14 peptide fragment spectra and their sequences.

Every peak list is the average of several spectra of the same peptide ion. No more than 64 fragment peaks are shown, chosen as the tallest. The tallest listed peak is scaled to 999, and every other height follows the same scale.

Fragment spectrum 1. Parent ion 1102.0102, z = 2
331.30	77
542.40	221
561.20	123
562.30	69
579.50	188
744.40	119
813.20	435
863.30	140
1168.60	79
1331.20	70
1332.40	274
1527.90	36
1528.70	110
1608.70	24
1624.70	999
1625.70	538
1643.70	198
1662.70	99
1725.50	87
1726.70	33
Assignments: y3 +PSK at 331.30, y5 +PN at 542.40, y7 +SD at 744.40, y10 +NFY at 1168.60, y13 +PVY at 1527.90, y14 +P at 1624.70, y14²⁺ at 813.20, y15²⁺ +T at 863.30, b4 at 579.50, b4-H2O at 561.20, b12-H2O at 1528.70, b13-H2O at 1643.70, y14 iso1 at 1625.70
Assignment: QYWTPPVYNFYSDPNPSK (probable, 90%)
Calculated mass: 2202.0058 Da; Organism: Schizosaccharomyces pombe

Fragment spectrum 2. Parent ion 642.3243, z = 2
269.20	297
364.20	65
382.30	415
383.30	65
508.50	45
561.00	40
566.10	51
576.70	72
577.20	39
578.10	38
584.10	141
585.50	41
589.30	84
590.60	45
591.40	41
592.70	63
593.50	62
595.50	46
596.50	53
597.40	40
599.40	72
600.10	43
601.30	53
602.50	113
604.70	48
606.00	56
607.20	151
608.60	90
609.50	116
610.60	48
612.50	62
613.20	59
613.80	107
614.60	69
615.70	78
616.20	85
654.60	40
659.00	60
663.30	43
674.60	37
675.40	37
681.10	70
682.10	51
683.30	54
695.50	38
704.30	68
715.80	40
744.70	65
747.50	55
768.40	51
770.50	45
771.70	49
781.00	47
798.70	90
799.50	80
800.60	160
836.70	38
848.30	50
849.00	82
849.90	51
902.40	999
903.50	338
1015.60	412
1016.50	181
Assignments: y7 at 589.30, y8 +D at 704.30, y10 +PT at 902.40, y11 +L at 1015.60, b2 +MH at 269.20, b3 +L at 382.30, b6 +PTD at 695.50, b3-H2O at 364.20, b3 iso1 at 383.30, y10 iso1 at 903.50, y11 iso1 at 1016.50
Assignment: MHLPTDTAGGGVK (probable, 90%)
Calculated mass: 1282.6340 Da; Organism: Schizosaccharomyces pombe

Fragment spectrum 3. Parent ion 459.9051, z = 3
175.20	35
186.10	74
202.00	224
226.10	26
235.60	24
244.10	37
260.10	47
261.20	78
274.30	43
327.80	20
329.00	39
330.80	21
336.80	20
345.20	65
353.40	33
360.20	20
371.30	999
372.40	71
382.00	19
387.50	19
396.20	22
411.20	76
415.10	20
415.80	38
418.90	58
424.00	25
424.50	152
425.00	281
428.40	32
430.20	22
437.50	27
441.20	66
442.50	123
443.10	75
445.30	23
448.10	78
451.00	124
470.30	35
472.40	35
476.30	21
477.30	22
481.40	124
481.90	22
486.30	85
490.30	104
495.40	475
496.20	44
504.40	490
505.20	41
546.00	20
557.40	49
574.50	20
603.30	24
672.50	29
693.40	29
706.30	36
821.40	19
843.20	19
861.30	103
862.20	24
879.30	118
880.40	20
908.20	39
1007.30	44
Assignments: y1 +R at 175.20, y2 +V at 274.30, y3 +P at 371.30, y4 +V at 470.30, y5 +S at 557.40, y6 +D at 672.50, y6²⁺ at 336.80, b2 +KP at 226.10, b4 +SY at 476.30, b6 +TE at 706.30, b7 +D at 821.40, b7²⁺ at 411.20, b9²⁺ +SV at 504.40, b9-H2O²⁺ at 495.40, y3 iso1 at 372.40
Assignment: KPSYTEDSVPVR (secure, 99%)
Calculated mass: 1376.6936 Da; Organism: Schizosaccharomyces pombe

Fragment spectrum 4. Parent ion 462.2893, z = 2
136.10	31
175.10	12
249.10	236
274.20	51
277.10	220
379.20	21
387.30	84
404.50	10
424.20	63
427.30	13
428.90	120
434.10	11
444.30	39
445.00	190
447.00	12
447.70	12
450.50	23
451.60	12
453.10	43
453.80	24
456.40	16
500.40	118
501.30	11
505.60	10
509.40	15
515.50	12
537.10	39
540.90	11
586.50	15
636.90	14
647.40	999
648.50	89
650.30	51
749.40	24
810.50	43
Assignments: y1 +R at 175.10, y2 +V at 274.20, y3 +L at 387.30, y4 +I at 500.40, y5 +F at 647.40, y6 +Y at 810.50, b2 +IY at 277.10, b3 +F at 424.20, b5 +IL at 650.30, b6 +V at 749.40, a2 at 249.10, immonium Y at 136.10, y4 iso1 at 501.30, y5 iso1 at 648.50
Assignment: IYFILVR (secure, 99%)
Calculated mass: 922.5640 Da; Organism: Schizosaccharomyces pombe

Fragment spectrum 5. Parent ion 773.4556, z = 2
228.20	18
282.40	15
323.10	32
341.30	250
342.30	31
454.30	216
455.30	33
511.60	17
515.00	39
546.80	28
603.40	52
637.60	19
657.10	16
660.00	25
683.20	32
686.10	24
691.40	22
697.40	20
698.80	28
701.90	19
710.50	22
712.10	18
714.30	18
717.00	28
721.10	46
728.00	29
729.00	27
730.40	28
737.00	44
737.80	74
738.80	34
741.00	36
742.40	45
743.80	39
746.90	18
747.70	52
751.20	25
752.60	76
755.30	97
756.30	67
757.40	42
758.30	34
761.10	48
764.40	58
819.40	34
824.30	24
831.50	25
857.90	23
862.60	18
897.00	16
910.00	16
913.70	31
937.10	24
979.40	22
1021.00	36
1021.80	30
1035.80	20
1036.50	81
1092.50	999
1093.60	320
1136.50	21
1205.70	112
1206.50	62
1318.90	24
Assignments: y9 at 1092.50, y9²⁺ at 546.80, y10 +I at 1205.70, y10²⁺ at 603.40, y11 +L at 1318.90, y11²⁺ at 660.00, b2 +NL at 228.20, b3 +L at 341.30, b4 +I at 454.30, b3-H2O at 323.10, b6-NH3 at 697.40, b4 iso1 at 455.30, y9 iso1 at 1093.60, y10 iso1 at 1206.50
Assignment: NLLIPYPSFLIQK (probable, 90%)
Calculated mass: 1544.8967 Da; Organism: Schizosaccharomyces pombe

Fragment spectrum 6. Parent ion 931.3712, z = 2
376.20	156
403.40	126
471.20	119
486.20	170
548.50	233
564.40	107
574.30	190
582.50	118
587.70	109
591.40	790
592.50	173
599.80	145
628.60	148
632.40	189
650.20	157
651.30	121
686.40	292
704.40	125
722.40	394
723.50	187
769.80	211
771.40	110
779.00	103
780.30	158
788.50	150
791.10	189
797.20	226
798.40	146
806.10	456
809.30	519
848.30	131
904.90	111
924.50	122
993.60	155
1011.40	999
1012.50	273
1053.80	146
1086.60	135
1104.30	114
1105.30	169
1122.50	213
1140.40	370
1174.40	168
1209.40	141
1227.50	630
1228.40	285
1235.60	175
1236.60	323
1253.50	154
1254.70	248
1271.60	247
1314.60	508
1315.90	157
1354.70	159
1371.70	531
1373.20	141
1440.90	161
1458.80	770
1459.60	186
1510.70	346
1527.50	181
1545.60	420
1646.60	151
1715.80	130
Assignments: y3 +NDK at 376.20, y5 +SQ at 591.40, y7 +SM at 809.30, y8 +D at 924.50, y9 +S at 1011.40, y10 +E at 1140.40, y11 +S at 1227.50, y12 +S at 1314.60, y13 +G at 1371.70, y13²⁺ at 686.40, y14 +S at 1458.80, y15 +S at 1545.60, y16 +T at 1646.60, b6 at 548.50, b13 at 1271.60, b17 at 1715.80, y5-NH3 at 574.30, b13-H2O at 1253.50, b8-H2O or y6-H2O at 704.40, y6 or b8 at 722.40, b12-H2O or y10-H2O at 1122.50, y5 iso1 at 592.50, y9 iso1 at 1012.50, y11 iso1 at 1228.40
Assignment: NTTSSGSSESDSMSQNDK (secure, 99%)
Calculated mass: 1860.7279 Da; Organism: Schizosaccharomyces pombe

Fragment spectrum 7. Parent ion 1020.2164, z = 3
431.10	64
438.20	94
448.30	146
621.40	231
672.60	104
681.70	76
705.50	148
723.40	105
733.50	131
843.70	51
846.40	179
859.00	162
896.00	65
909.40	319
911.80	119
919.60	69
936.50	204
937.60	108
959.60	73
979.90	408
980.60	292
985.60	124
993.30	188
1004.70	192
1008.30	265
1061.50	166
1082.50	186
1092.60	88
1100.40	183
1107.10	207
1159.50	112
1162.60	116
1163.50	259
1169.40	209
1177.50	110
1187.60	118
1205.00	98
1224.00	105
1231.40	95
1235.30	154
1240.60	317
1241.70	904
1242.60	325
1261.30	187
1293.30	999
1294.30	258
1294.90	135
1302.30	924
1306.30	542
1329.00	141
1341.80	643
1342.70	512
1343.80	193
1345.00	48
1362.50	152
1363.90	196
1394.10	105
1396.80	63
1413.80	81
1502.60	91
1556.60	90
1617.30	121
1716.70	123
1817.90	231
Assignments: y4 at 448.30, y7 +TAI at 733.50, y8 +I at 846.40, y9 +L at 959.60, y12 +PAN at 1241.70, y12²⁺ at 621.40, y18²⁺ at 936.50, y19²⁺ +S at 979.90, y20²⁺ +Y at 1061.50, y25²⁺ at 1302.30, b8 at 723.40, b11 +DVY at 1100.40, b12 +S at 1187.60, b15 +PAF at 1502.60, b17 +DV at 1716.70, b17²⁺ at 859.00, b18 +T at 1817.90, b18²⁺ at 909.40, b20²⁺ +PA at 993.30, b22²⁺ +NL at 1107.10, b23²⁺ +I at 1163.50, b26²⁺ +TAI at 1306.30, b27²⁺ +A at 1341.80, y4-NH3 at 431.10, y16-H2O²⁺ at 843.70, y25-H2O²⁺ at 1293.30, b5-H2O at 438.20, b8-H2O at 705.50, b10-H2O at 919.60, b11-H2O at 1082.50, b25-H2O²⁺ at 1240.60, y12 iso1 at 1242.60
Assignment: ISIAAPGIDVYSPAFDVTPANLITAIATEK (probable, 90%)
Calculated mass: 3057.6274 Da; Organism: Schizosaccharomyces pombe

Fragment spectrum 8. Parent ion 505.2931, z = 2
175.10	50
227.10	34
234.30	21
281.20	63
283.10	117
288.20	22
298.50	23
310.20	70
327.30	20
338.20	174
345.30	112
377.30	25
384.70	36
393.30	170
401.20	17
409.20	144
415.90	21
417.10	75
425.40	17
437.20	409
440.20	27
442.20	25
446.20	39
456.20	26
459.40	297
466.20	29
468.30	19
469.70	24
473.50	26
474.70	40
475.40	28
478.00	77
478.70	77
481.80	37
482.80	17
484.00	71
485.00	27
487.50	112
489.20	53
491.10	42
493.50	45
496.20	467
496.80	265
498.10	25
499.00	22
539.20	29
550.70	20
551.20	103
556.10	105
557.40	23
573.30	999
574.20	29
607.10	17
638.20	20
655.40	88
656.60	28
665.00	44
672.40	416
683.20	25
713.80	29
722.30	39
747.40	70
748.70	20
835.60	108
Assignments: y1 +R at 175.10, y2 +L at 288.20, y3 +G at 345.30, y4 +N at 459.40, y5 +N at 573.30, y6 +V at 672.40, y7²⁺ +I at 393.30, b3 +Q[Gln->pyro-Glu]LI at 338.20, b4 +V at 437.20, b5 +N at 551.20, b7 +NG at 722.30, b8 +L at 835.60, y3-H2O at 327.30, y4-NH3 at 442.20, y6-NH3 at 655.40, a3 at 310.20, a4 at 409.20, precursor-H2O²⁺ at 496.20, y5 iso1 at 574.20, y6-NH3 iso1 at 656.60
Assignment: Q[Gln->pyro-Glu]LIVNNGLR (secure, 99%)
Calculated mass: 1008.5716 Da; Organism: Schizosaccharomyces pombe

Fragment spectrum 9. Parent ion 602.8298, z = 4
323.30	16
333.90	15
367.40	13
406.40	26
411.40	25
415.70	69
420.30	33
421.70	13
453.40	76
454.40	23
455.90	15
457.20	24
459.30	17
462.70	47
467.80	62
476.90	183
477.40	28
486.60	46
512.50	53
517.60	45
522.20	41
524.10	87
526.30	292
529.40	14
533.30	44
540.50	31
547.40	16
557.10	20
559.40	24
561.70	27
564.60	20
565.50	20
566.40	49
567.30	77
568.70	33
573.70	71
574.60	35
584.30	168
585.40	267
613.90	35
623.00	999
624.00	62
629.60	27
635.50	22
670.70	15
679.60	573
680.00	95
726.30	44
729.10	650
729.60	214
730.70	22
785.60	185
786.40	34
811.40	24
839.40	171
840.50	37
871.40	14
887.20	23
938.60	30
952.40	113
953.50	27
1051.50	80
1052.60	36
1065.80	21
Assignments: y5 at 635.50, y10²⁺ at 623.00, y11²⁺ +L at 679.60, y12²⁺ +V at 729.10, y13²⁺ +L at 785.60, y13³⁺ at 524.10, y15³⁺ +AL at 585.40, b7 at 726.30, b8 +L at 839.40, b9 +L at 952.40, b9²⁺ at 476.90, b10 +V at 1051.50, b10²⁺ at 526.30, b8 iso1 at 840.50, b9 iso1 at 953.50, b10 iso1 at 1052.60
Assignment: SSHLDDALLVLPFEHVLSLFR (secure, 99%)
Calculated mass: 2407.2900 Da; Organism: Schizosaccharomyces pombe

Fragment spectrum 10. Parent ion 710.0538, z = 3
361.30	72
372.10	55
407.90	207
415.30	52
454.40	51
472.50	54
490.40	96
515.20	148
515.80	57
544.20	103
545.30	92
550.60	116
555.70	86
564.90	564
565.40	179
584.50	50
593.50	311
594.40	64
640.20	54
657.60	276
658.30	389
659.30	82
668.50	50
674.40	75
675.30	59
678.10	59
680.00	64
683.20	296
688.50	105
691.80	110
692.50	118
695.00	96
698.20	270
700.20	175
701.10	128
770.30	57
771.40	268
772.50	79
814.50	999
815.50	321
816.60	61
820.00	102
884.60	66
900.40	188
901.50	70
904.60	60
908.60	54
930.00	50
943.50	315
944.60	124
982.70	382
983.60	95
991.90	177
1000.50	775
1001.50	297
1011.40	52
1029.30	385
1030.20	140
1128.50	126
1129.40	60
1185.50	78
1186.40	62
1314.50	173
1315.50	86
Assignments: y5 at 658.30, y6 +R at 814.50, y8 +SK at 1029.30, y8²⁺ at 515.20, y13²⁺ at 771.40, y17²⁺ at 943.50, y18²⁺ +D at 1000.50, b11²⁺ at 550.60, b12²⁺ +S at 593.50, b13 +K at 1314.50, b7-NH3 at 700.20, y6²⁺ or b8²⁺ at 407.90, b13²⁺ or y11²⁺ at 657.60, y5 iso1 at 659.30, y6 iso1 at 815.50, y8 iso1 at 1030.20, b13 iso1 at 1315.50
Assignment: QDSSVAEPSPTSKRLRLTR (secure, 99%)
Calculated mass: 2127.1396 Da; Organism: Schizosaccharomyces pombe

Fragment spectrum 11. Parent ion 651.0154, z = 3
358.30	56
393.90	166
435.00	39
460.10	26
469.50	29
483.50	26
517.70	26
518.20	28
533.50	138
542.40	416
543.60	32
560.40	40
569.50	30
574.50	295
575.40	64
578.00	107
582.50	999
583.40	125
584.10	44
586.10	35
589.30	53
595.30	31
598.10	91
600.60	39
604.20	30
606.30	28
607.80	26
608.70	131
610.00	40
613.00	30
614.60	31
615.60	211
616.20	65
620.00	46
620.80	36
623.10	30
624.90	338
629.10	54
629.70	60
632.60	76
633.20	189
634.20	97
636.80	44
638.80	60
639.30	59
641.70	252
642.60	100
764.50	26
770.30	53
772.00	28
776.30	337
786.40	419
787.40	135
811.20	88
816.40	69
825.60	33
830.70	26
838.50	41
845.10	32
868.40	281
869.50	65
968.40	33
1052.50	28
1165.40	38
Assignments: y8 at 786.40, y8²⁺ at 393.90, y11²⁺ +PSL at 542.40, y17²⁺ at 845.10, b8 at 868.40, b10 +PS at 1052.50, y11-H2O²⁺ at 533.50, b11-H2O²⁺ at 574.50, y8 iso1 at 787.40, b8 iso1 at 869.50
Assignment: M[Oxidation]DPLKPAVPSLPNANVGSK (probable, 90%)
Calculated mass: 1950.0244 Da; Organism: Schizosaccharomyces pombe

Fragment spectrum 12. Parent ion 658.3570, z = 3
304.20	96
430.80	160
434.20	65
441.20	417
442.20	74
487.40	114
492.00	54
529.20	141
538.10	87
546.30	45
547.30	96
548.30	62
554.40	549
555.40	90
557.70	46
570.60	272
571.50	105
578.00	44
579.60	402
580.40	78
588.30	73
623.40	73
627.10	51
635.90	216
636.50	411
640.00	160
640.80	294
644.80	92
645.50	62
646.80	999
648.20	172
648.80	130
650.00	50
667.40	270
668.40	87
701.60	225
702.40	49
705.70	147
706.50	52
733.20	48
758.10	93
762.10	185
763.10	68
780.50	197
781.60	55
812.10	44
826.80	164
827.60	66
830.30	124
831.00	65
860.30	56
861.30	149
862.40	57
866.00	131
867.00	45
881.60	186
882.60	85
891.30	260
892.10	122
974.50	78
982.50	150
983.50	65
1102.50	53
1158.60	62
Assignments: y2 +ER at 304.20, y3 +H at 441.20, y4 +L at 554.40, y5 +L at 667.40, y6 +L at 780.50, y7 +T at 881.60, y8 +T at 982.50, y8²⁺ at 492.00, y11²⁺ +AQL at 648.20, y12²⁺ +D at 705.70, y13²⁺ +I at 762.10, y14²⁺ +H at 830.30, y15²⁺ +A at 866.00, b4-NH3 at 434.20, b5-H2O at 546.30, b8-H2O²⁺ at 430.80, b9-NH3 at 974.50, b9-H2O²⁺ at 487.40, b13-H2O²⁺ at 701.60, b14-H2O²⁺ at 758.10, y3 iso1 at 442.20, y4 iso1 at 555.40, y5 iso1 at 668.40, y6 iso1 at 781.60, y7 iso1 at 882.60, y8 iso1 at 983.50
Assignment: QNAHIDAQLTTLLLHER (secure, 99%)
Calculated mass: 1972.0490 Da; Organism: Schizosaccharomyces pombe

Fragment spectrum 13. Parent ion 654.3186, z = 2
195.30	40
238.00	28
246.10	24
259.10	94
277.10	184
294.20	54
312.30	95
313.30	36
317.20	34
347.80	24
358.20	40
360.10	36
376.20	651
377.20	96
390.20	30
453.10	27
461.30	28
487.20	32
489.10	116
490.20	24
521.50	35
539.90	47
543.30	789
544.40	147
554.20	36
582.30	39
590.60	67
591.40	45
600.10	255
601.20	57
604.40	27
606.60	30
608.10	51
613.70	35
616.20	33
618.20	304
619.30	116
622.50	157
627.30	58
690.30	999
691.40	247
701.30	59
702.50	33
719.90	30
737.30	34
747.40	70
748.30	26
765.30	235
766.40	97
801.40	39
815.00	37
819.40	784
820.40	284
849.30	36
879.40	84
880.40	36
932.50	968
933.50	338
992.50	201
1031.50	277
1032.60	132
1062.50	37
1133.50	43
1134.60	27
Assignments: y2 +AR at 246.10, y3 +A at 317.20, y5 +PE at 543.30, y6 +F at 690.30, y7 +E at 819.40, y8 +L at 932.50, y9 +V at 1031.50, b2 +M[Oxidation]E at 277.10, b3 +V at 376.20, b4 +L at 489.10, b5 +E at 618.20, b6 +F at 765.30, b9 +PEA at 1062.50, b10 +A at 1133.50, y7-H2O at 801.40, b2-H2O at 259.10, b3-H2O at 358.20, b5-H2O at 600.10, b6-H2O at 747.40, a4 at 461.30, a6 at 737.30, b3 iso1 at 377.20, b4 iso1 at 490.20, y5 iso1 at 544.40, b5-H2O iso1 at 601.20, b5 iso1 at 619.30, y6 iso1 at 691.40, b6-H2O iso1 at 748.30, b6 iso1 at 766.40, y7 iso1 at 820.40, y8 iso1 at 933.50, y9 iso1 at 1032.60, b10 iso1 at 1134.60
Assignment: M[Oxidation]EVLEFPEAAR (secure, 99%)
Calculated mass: 1306.6227 Da; Organism: Schizosaccharomyces pombe

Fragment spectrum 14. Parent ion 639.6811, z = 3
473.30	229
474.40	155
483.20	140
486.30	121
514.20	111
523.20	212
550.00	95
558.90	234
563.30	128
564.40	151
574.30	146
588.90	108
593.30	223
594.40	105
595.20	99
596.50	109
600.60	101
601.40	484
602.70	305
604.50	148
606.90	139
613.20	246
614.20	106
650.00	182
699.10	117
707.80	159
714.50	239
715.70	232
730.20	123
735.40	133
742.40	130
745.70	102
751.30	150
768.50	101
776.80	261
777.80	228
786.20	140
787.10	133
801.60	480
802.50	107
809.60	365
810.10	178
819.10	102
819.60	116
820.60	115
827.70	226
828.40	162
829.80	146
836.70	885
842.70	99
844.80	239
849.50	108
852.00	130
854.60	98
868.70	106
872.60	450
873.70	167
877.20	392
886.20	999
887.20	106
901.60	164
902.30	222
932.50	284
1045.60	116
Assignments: y4 at 473.30, y5 +Q at 601.40, y6 +L at 714.50, y7 +S at 801.60, y8 +A at 872.60, b9 at 932.50, b10 +I at 1045.60, b11²⁺ +A at 558.90, b12²⁺ +S at 602.70, b16²⁺ at 836.70, b17²⁺ +V at 886.20, y8-H2O at 854.60, b5-NH3 at 486.30, b17-H2O²⁺ at 877.20, y7 iso1 at 802.50, y8 iso1 at 873.70
Assignment: QSLSSLNSDIASLQQVVK (secure, 99%)
Calculated mass: 1916.0215 Da; Organism: Schizosaccharomyces pombe

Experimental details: The material is from Schizosaccharomyces pombe. Fragmentation mode: CID. Fragment masses are of low resolution, good to about 0.5 m/z.